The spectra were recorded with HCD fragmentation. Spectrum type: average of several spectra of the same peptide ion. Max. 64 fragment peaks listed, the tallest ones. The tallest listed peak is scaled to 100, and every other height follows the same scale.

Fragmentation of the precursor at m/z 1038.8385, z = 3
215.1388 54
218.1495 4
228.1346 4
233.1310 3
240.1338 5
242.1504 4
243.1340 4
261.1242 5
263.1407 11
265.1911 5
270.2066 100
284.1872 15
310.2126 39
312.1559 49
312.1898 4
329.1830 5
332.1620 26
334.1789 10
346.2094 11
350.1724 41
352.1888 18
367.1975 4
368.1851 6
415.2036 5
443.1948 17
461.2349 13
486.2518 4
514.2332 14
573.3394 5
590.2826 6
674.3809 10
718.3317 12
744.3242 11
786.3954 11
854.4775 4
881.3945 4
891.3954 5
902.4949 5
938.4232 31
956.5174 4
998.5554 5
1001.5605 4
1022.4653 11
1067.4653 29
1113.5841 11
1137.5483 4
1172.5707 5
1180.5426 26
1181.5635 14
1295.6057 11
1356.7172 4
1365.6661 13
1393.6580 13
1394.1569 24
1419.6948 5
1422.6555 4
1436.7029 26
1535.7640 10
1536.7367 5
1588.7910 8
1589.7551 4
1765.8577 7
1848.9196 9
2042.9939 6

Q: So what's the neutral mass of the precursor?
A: 3113.494 Da = 3 × (m/z − 1.00728).

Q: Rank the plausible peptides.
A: LTIPVDMATEFMTQVAK(+58.01)LEGYQEDQAK (prob. 99%)

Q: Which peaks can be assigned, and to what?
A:
  218.1495 y2
  346.2094 y3
  461.2349 y4
  590.2826 y5
  718.3317 y6
  881.3945 y7
  938.4232 y8
  1067.4653 y9
  1180.5426 y10
  1536.7367 y13
  1765.8577 y15
  1022.4653 y17²⁺
  1137.5483 y19²⁺
  1394.1569 y24²⁺
  215.1388 b2
  329.1830 y3-NH3
  1419.6948 y12-H2O
  310.2126 b3-H2O
  312.1559 internal PVD
  312.1898 internal TIP
  443.1948 internal PVDM
  486.2518 internal K(+58.01)LEG
  514.2332 internal PVDMA
  1181.5635 y10 isotope

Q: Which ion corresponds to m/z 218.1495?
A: At m/z 218.1495 the ion is y2, which denotes the last 2 residues (AK), charge 1+.